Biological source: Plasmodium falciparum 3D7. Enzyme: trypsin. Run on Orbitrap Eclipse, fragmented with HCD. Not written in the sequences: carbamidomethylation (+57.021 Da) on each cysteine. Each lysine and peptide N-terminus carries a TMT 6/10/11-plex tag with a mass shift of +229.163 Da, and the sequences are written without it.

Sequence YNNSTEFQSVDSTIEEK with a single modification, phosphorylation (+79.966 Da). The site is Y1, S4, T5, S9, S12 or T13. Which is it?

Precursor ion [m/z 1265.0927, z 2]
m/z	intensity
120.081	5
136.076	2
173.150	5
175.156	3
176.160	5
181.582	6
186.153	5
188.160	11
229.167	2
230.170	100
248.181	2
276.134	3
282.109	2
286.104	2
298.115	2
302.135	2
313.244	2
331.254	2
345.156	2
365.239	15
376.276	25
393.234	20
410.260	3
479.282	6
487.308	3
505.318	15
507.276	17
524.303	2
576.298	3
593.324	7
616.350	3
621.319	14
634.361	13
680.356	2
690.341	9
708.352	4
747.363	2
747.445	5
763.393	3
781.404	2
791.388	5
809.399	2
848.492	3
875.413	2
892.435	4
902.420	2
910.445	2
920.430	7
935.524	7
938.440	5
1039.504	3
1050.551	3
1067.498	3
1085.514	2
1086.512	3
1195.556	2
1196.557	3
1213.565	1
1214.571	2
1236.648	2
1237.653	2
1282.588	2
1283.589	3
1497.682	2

S9 is the site: YNNSTEFQS[Phospho]VDSTIEEK. Evidence: y6 at 935.524 and y7 at 1050.551. Fits S9. Does not fit S12. For b5 at 809.399, b6 at 938.440 and b7 at 1085.514, S9 gives a match and placement on T5 gives none. Checked against y5 at 848.492, y6 at 935.524 and y7 at 1050.551: S9 fits, no fit for T13.

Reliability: 98%
Assignments: 230.170 = tag ion, 376.276 = y1, 393.234 = b1, 507.276 = b2, 365.239 = a1, 505.318 = y2, 621.319 = b3, 634.361 = y3, 690.341 = b4-H2O, 920.430 = b6-H2O, 935.524 = y6, 593.324 = a3, 479.282 = a2, 938.440 = b6, 747.445 = y4, 120.081 = immonium F, 791.388 = b5-H2O, 708.352 = b4, 1067.498 = b7-H2O, 1050.551 = y7, 487.308 = y2-H2O, 848.492 = y5, 616.350 = y3-H2O, 276.134 = internal-FQ, 1196.557 = b8-H2O 13C, 1283.589 = b9-H3PO4 13C, 1086.512 = b7 13C, 1195.556 = b8-H2O, 809.399 = b5, 680.356 = a4, 1085.514 = b7, 910.445 = a6, 136.076 = immonium Y, 781.404 = a5, 302.135 = internal-VDS, 902.420 = y13-H2O²⁺, 1214.571 = b8 13C, 1282.588 = b9-H3PO4, 1213.565 = b8